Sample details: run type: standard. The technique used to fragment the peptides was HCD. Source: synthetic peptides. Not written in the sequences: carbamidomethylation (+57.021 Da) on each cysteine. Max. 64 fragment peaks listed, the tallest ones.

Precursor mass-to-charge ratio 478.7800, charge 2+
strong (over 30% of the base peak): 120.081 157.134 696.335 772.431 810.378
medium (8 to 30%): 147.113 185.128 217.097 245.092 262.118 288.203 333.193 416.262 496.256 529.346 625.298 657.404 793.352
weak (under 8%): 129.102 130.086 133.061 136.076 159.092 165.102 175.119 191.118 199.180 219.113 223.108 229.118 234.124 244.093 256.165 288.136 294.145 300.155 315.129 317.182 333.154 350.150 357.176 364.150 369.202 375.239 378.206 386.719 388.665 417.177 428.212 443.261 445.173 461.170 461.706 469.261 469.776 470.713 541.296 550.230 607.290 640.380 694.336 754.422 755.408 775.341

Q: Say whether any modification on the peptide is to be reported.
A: No.

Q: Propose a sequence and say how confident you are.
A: AIDQLQLR
ID confidence: 99%

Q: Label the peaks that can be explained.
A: {"175.12": "y1", "288.20": "y2", "416.26": "y3", "529.35": "y4", "657.40": "y5", "772.43": "y6", "386.72": "y6^2+", "443.26": "y7^2+", "185.13": "b2", "300.16": "b3", "428.21": "b4", "541.30": "b5", "640.38": "y5-NH3", "754.42": "y6-H2O", "755.41": "y6-NH3", "378.21": "y6-NH3^2+", "157.13": "a2", "469.78": "parent-H2O^2+", "229.12": "int(ID)", "244.09": "int(DQ)", "357.18": "int(IDQ)"}

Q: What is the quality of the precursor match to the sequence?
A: The deviation from the calculated m/z of 478.7798 is +0.4 ppm.

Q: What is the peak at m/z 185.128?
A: The peak at m/z 185.128 is assigned to b2, which represents the first 2 residues (AI), charge 1+.

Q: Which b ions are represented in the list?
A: b2, b3, b4 and b5.

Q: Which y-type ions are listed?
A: y1, y2, y3, y4, y5, y6 and y7.